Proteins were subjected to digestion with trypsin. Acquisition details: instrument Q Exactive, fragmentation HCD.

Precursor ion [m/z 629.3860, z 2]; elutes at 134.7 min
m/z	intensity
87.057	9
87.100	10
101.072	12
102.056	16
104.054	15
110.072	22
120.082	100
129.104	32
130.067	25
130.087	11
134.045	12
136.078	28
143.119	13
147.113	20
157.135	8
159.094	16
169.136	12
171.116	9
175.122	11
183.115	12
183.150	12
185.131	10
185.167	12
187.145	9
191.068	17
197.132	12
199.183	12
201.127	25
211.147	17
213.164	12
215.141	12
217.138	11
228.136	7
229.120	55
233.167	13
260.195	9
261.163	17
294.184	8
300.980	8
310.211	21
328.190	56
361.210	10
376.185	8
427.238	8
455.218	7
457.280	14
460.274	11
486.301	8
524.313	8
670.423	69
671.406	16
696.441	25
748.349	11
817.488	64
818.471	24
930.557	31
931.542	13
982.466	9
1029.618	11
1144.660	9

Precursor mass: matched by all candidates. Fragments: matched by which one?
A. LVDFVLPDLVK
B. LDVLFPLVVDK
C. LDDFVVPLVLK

It's B: LDVLFPLVVDK.

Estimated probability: 99%
Ions assigned: imm. F (120.082) | y1-H2O (129.104) | y1-NH3 (130.087) | y1 (147.113) | a2 (201.127) | b2 (229.120) | internal-LF-CO (233.167) | internal-LF (261.163) | internal-PLV (310.211) | b3 (328.190) | y3 (361.210) | y8-NH3++ (457.280) | y4 (460.274) | internal-PLVVD (524.313) | y6 (670.423) | y7 (817.488) | y8 (930.557) | y9 (1029.618) | y10 (1144.660)